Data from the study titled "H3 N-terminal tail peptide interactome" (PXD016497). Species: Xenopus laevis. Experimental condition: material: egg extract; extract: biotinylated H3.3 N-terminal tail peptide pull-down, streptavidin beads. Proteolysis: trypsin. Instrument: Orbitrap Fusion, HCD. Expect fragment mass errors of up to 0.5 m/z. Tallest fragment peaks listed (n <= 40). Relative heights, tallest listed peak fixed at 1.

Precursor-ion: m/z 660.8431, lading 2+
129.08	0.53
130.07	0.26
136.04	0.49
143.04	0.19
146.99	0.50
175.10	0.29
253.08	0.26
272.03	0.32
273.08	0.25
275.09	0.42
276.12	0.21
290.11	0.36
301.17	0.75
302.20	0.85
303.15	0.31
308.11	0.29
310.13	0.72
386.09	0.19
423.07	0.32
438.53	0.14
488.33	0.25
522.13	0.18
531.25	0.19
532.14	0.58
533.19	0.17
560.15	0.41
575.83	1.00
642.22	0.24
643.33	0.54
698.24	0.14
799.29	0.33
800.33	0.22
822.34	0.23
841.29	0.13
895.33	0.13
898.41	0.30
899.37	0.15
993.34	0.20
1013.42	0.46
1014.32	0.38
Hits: {"GLHDVTSTTVYK": 0.99}
Chemical formula: C58H93N15O20 | Calculated monoisotopic mass: 1319.6721 Da | Bonds covered: 7 of 11 | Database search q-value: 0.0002 | Measured neutral mass: 1319.672 Da | Residues the ladder does not order: G1-L2, S7-V10
Assignments: 146.99 [y1], 310.13 [y2], 698.24 [y6], 799.29 [y7], 898.41 [y8], 1013.42 [y9], 575.83 [y10(2+)], 308.11 [b3], 423.07 [b4], 522.13 [b5], 129.08 [y1-18], 290.11 [b3-18], 993.34 [b10-18], 143.04 [a2], 136.04 [imm(Y)], 800.33 [y7 13C], 899.37 [y8 13C]